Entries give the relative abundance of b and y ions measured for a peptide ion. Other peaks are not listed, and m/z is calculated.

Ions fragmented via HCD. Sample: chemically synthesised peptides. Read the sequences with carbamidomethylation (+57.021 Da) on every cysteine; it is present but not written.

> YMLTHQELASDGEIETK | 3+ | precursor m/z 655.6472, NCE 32
878.410=999 <y8>
676.351=869 <y6>
248.160=847 <y2>
949.447=695 <y9>
295.111=630 <b2>
903.403=565 <b7>
490.287=521 <y4>
791.378=521 <y7>
377.203=434 <y3>
728.849=413 <y13(2+)>
835.915=304 <y15(2+)>
147.113=261 <y1>
452.205=261 <b7(2+)>
901.435=217 <y16(2+)>
1062.531=217 <y10>
1016.487=195 <b8>
1191.574=174 <y11>
774.360=152 <b6>
779.373=152 <y14(2+)>
619.330=109 <y5>
646.302=109 <b5>
1319.633=109 <y12>
1087.524=87 <b9>
508.747=65 <b8(2+)>
509.243=65 <b4>
387.684=43 <b6(2+)>
408.195=43 <b3>
1174.556=43 <b10>
645.295=22 <b11(2+)>

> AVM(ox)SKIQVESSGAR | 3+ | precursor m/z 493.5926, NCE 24
654.832=999 <y12(2+)>
581.315=190 <y11(2+)>
477.242=150 <y5>
171.113=130 <b2>
606.284=120 <y6>
705.353=70 <y7>
318.148=40 <b3>
390.210=40 <y4>
833.411=40 <y8>
387.713=30 <b7(2+)>
537.799=30 <y10(2+)>
774.418=30 <b7>
946.495=30 <y9>
303.178=20 <y3>
501.768=20 <b9(2+)>
704.367=20 <y13(2+)>
873.486=20 <b8>

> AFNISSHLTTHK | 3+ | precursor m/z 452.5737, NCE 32
910.474=999 <y8>
455.741=789 <y8(2+)>
219.113=649 <b2>
569.304=649 <y10(2+)>
512.283=509 <y9(2+)>
599.351=430 <y5>
486.267=420 <y4>
368.709=350 <y6(2+)>
147.113=330 <y1>
736.410=290 <y6>
823.442=290 <y7>
284.172=280 <y2>
412.225=210 <y7(2+)>
333.156=180 <b3>
385.219=180 <y3>
642.838=150 <y11(2+)>
1023.558=40 <y9>
300.179=10 <y5(2+)>

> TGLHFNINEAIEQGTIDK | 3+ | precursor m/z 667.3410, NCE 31
790.394=999 <y7>
903.478=619 <y8>
513.754=500 <b9(2+)>
533.293=500 <y5>
783.415=460 <b7>
1097.537=430 <b10>
661.352=390 <y6>
670.331=380 <b6>
262.140=290 <y2>
974.515=290 <y9>
449.233=260 <b8(2+)>
1026.500=260 <b9>
897.458=240 <b8>
375.224=170 <y3>
409.219=140 <b4>
147.113=130 <y1>
556.288=130 <b5>
549.272=110 <b10(2+)>
476.271=100 <y4>
1103.558=80 <y10>
1210.621=50 <b11>
392.211=40 <b7(2+)>
452.243=30 <y8(2+)>
159.076=20 <b2>
335.669=20 <b6(2+)>
796.402=20 <y14(2+)>
1217.601=10 <y11>

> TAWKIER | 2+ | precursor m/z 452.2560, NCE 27
366.214=999 <y5(2+)>
731.420=859 <y5>
545.341=739 <y4>
417.246=559 <y3>
401.732=340 <y6(2+)>
173.092=300 <b2>
175.119=150 <y1>
304.162=90 <y2>
359.171=60 <b3>
802.457=60 <y6>
600.350=40 <b5>
273.174=30 <y4(2+)>
729.393=30 <b6>
487.266=20 <b4>

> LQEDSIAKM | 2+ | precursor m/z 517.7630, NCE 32
793.376=999 <y7>
150.058=629 <y1>
242.150=579 <b2>
278.153=410 <y2>
349.190=400 <y3>
664.333=240 <y6>
549.307=220 <y5>
921.435=220 <y8>
371.193=80 <b3>
462.274=70 <y4>
573.251=50 <b5>
461.221=30 <y8(2+)>
686.336=30 <b6>
757.373=30 <b7>
486.219=20 <b4>

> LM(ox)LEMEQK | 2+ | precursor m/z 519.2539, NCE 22
777.381=999 <y6>
261.127=360 <b2>
664.297=200 <y5>
462.712=170 <y7(2+)>
924.417=140 <y7>
374.211=100 <b3>
535.254=100 <y4>
275.171=70 <y2>
147.113=60 <y1>
503.253=60 <b4>
404.214=30 <y3>
763.336=30 <b6>
891.395=30 <b7>
634.294=20 <b5>